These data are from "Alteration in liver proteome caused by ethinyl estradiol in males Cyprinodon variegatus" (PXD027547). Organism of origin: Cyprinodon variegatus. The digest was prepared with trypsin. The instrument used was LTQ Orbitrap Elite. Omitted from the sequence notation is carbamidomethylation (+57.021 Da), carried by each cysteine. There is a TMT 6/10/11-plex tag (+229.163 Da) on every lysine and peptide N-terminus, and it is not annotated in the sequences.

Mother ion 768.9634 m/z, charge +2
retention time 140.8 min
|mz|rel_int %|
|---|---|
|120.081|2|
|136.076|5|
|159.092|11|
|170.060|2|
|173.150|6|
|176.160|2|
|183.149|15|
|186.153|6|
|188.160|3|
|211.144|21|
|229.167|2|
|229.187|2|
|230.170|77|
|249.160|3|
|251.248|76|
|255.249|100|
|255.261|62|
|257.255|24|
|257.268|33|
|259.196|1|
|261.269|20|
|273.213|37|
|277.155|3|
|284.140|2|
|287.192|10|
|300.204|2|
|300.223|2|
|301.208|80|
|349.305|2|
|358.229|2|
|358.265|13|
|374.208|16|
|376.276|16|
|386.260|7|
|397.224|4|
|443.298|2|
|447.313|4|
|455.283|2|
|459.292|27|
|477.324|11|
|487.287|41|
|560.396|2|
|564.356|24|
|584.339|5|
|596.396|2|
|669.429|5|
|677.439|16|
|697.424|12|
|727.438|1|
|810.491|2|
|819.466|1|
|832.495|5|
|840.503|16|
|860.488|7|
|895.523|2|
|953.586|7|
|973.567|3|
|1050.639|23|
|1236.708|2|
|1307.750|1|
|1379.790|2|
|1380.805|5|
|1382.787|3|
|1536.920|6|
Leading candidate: AWPLYLSTK
ID confidence: 0.99
Modified residues: only the fixed ones; Formula: C69[13C]8H119N13[15N]2O17; Monoisotopic mass: 1535.9117 Da; Matched intensity: 52%; Backbone bonds with an ion: 8 of 8; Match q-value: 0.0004; Protein match: Isocitrate dehydrogenase [NADP] (A0A3Q2C9H4); Taxon: Cyprinodon variegatus; Observed mass: 1535.912 Da
Peak labels: b1 at 301.208, cleaved tag at 230.170, b2 at 487.287, a1 at 273.213, a2 at 459.292, y3 at 564.356, y7 at 1050.639, PLY internal at 374.208, y4 at 677.439, y1 at 376.276, y5 at 840.503, y1-H2O at 358.265, b4 at 697.424, y2 at 477.324, W immonium at 159.092, y6 at 953.586, b5 at 860.488, precursor at 1536.920, a5 at 832.495, b3 at 584.339, a4 at 669.429, Y immonium at 136.076, WPL internal at 397.224, b6 at 973.567, y8 at 1236.708